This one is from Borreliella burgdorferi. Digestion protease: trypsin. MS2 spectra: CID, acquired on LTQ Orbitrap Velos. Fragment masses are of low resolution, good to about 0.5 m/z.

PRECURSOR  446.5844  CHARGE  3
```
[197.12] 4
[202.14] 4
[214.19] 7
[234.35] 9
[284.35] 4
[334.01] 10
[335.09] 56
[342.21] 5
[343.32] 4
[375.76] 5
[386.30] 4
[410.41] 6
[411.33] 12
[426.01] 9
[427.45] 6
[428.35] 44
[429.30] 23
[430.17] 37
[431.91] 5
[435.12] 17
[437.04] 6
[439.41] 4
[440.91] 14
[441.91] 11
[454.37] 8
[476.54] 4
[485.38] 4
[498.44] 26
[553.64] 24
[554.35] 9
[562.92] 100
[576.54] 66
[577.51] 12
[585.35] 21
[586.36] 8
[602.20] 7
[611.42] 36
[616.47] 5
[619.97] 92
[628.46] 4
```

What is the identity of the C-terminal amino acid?
The residue is lysine (K).

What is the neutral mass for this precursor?
1336.731 Da, found by subtracting 1.00728 from the m/z and multiplying the difference by 3.

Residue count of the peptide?
It contains 12 residues.

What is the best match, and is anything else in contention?
VNELTDIVGLHK
Conf.: almost certain
Not ruled out: none found

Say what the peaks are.
197.12  b(2)-NH3
214.19  b(2)
284.35  y(2)
334.01  y(6)²⁺
440.91  prec-H2O³⁺
454.37  y(4)
498.44  y(9)²⁺
562.92  y(10)²⁺
619.97  y(11)²⁺

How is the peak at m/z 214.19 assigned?
The ion at m/z 214.19 is b(2), corresponding to the first 2 residues (VN), charge 1+.